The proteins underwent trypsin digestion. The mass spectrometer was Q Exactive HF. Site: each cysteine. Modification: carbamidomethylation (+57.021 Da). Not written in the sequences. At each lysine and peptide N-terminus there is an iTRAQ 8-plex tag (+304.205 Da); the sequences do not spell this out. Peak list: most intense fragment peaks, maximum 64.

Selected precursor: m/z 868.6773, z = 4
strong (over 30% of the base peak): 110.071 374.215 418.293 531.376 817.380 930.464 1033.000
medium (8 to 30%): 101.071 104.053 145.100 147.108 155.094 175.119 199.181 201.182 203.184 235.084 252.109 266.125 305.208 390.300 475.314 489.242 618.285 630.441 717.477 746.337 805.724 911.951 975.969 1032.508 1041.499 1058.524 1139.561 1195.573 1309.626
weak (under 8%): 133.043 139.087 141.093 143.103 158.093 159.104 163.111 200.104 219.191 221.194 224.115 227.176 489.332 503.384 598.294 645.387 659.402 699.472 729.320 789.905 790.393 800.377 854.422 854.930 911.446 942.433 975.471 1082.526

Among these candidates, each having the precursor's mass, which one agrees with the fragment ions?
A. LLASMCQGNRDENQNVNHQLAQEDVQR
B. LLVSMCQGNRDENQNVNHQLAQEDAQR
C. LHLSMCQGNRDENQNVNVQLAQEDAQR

Option B, LLVSMCQGNRDENQNVNHQLAQEDAQR.

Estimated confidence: confident
Explained peaks: y1 = 175.119, y3 = 374.215, y4 = 489.242, y5 = 618.285, y6 = 746.337, y7 = 817.380, y8 = 930.464, y9 = 1058.524, y10 = 1195.573, y10^2 = 598.294, y11 = 1309.626, b1 = 418.293, b2 = 531.376, b3 = 630.441, b4 = 717.477, b11^2 = 789.905, b12^2 = 854.422, b13^2 = 911.446, b14^2 = 975.471, b15^2 = 1032.508, y1-NH3 = 158.093, y6-NH3 = 729.320, y9-NH3 = 1041.499, b4-H2O = 699.472, a1 = 390.300, a2 = 503.384, int AQ = 200.104, int NH-CO = 224.115, int NH = 252.109, int HQ = 266.125, imm(Q) = 101.071, imm(M) = 104.053, imm(H) = 110.071, imm(C(cam)) = 133.043, b12^2 isotope = 854.930, b13^2 isotope = 911.951, b14^2 isotope = 975.969